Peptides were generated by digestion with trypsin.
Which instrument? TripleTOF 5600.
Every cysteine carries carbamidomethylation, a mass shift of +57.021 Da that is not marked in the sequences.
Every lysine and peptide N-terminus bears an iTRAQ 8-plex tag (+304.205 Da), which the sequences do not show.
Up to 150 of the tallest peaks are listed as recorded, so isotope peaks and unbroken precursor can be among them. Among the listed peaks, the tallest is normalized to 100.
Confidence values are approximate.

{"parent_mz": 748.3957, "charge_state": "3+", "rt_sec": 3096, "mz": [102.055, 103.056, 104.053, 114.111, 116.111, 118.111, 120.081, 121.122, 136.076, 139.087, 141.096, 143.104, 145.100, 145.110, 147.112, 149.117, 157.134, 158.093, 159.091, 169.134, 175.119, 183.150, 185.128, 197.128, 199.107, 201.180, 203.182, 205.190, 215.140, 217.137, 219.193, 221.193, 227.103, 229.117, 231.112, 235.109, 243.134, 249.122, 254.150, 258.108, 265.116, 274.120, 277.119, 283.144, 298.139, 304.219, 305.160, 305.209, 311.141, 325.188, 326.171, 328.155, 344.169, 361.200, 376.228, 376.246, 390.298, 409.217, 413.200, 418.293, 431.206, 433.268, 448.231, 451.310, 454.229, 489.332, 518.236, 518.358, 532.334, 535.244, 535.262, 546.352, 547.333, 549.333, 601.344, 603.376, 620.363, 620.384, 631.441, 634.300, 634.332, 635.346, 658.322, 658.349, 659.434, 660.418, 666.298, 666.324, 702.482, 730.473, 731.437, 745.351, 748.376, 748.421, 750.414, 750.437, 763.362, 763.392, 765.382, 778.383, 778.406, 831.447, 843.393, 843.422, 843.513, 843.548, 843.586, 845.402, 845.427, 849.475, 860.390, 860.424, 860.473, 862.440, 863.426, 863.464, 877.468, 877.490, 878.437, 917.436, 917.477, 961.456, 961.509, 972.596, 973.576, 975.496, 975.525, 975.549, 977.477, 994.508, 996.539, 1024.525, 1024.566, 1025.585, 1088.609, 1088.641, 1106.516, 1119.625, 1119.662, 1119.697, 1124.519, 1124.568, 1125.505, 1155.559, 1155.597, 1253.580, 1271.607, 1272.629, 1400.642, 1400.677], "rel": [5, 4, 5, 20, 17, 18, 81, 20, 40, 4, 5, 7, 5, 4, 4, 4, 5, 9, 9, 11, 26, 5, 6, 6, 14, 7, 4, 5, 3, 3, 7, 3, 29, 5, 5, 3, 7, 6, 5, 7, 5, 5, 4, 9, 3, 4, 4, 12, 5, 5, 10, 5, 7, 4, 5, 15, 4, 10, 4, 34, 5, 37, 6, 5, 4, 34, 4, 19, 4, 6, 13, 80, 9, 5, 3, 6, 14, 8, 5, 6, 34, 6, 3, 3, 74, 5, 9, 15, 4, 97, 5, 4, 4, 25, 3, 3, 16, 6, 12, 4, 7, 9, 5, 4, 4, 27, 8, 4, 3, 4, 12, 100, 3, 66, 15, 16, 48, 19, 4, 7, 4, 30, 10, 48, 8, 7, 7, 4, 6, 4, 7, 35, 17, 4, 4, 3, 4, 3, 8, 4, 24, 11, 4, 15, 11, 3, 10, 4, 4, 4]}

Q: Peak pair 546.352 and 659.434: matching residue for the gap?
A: Taking the difference yields 113.082, in agreement with leucine or isoleucine (L/I), residue mass 113.084.

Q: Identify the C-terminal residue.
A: Arginine, R.

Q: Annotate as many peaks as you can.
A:
imm(E)	102.055
reporter	114.111
reporter	116.111
reporter	118.111
reporter	121.122
imm(Y)	136.076
y1-NH3	158.093
imm(W)	159.091
y1	175.119
internal-LA	185.128
internal-TP	199.107
internal-PE	227.103
internal-EV	229.117
internal-LE	243.134
internal-YT	265.116
whole tag	305.209
internal-PEV	326.171
y2-NH3	344.169
y2	361.200
b1	376.246
internal-PEVS	413.200
y3-NH3	431.206
b2	433.268
y3	448.231
y4-NH3	518.236
a3	518.358
y4	535.262
b3	546.352
a4	631.441
y5	634.332
b4	659.434
b5	730.473
y6-H2O	745.351
y6	763.362
y7-NH3	843.393
b6	843.548
y7	860.424
y8	961.456
b7	972.596
y9-H2O	1106.516
b8	1119.662
y9	1124.519
y10-H2O	1253.580
y10	1271.607
y11	1400.642

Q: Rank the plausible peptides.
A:
1) AGLLALEFYTPEVSSWR (strong, 90%)